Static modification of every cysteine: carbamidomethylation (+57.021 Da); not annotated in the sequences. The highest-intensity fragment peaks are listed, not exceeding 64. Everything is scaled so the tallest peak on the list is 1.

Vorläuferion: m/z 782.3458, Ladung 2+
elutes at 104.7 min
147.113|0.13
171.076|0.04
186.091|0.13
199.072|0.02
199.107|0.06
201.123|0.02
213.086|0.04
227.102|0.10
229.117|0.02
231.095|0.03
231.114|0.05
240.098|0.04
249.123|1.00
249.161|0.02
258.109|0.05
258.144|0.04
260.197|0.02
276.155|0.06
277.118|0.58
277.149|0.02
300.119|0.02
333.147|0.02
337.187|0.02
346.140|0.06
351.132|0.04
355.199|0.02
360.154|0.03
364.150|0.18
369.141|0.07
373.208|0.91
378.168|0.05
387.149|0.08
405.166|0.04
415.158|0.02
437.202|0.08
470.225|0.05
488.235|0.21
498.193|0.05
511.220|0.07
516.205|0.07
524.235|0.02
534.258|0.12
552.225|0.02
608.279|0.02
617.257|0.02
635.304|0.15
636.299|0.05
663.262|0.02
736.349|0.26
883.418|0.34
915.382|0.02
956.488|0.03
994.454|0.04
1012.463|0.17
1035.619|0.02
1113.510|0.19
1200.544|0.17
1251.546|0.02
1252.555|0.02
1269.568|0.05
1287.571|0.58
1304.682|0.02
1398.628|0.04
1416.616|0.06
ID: FESSTEFTFDPEK
Est. probability: 99%
Modifications: none
Elemental formula: C71H98N14O26
Bonds covered: 12 of 12
Protein: Tail-specific protease (prc, Q6MP94)
Protein positions: 131-143
Organism: Bdellovibrio bacteriovorus
Precursor neutral mass: 1562.677 Da
Order taken from the database: none
Peaks accounted for: 249.123: a2+, 373.208: y3+, 277.118: b2+, 1287.571: y11+, 883.418: y7+, 736.349: y6+, 488.235: y4+, 1113.510: y9+, 364.150: b3+, 1200.544: y10+, 1012.463: y8+, 635.304: y5+, 147.113: y1+, 227.102: int. PE, 511.220: int. FTFD, 346.140: b3-H2O+, 276.155: y2+, 1416.616: y12+, 199.107: int. PE-CO, 1269.568: y11-H2O+, 378.168: int. TEF, 470.225: y4-H2O+, 258.144: y2-H2O+, 213.086: int. DP, 994.454: y8-H2O+, 360.154: int. FDP, 355.199: y3-H2O+, 552.225: b5+, 524.235: a5+, 663.262: b6-H2O+

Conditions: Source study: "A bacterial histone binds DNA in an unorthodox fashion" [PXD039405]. Experimental condition: organism: Bdellovibrio bacteriovorus; material: cells; extract: whole cell extract; method: Q Exactive, HCD, 120 min gradient. Digestion of the proteins employed trypsin. Fragmentation = HCD.